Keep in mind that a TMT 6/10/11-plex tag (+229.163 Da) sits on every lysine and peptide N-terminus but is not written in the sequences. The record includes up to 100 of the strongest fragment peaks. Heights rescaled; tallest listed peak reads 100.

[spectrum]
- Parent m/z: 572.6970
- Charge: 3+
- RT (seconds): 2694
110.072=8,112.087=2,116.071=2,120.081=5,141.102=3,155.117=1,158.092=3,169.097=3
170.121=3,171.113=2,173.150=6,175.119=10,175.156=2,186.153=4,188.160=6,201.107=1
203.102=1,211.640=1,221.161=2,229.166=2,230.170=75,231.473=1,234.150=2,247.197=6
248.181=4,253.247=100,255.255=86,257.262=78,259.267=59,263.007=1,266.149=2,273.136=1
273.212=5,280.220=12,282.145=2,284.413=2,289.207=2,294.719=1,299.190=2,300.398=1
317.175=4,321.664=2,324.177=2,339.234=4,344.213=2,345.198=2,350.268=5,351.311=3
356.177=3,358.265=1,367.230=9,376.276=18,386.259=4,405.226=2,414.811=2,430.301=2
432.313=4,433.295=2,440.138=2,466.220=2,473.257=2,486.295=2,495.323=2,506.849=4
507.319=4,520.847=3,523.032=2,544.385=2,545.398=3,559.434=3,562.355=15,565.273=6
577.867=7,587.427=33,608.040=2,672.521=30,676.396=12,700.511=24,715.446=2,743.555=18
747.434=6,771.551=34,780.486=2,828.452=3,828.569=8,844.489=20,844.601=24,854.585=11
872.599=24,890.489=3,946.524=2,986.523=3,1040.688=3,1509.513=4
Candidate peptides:
#1 KIATPANWK - almost certain, 99%
Mods: only the fixed ones
Calculated monoisotopic mass: 1715.0703 Da
Error: -0.6 ppm
Backbone bonds with an ion: 8 of 8
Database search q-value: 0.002
Protein match: thioredoxin-dependent peroxiredoxin (KIW84_072235, A0A9D4ZWX1)
Protein positions: 179-187
Taxon: Pisum sativum
Precursor neutral mass: 1715.069 Da
Assigned peaks:
376.276: y1+
562.355: y2+
676.396: y3+
747.434: y4+
844.489: y5+
587.427: b1+
700.511: b2+
771.551: b3+
872.599: b4+
1040.688: b6+
520.847: b6++
577.867: b7++
358.265: y1-H2O+
854.585: b4-H2O+
559.434: a1+
672.521: a2+
743.555: a3+
844.601: a4+
230.170: intact tag

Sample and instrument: Species of origin: Lathyrus oleraceus subsp. oleraceus. Experimental condition: material: seed protein isolate. Protein cleavage by trypsin. The peptides were measured on Q Exactive.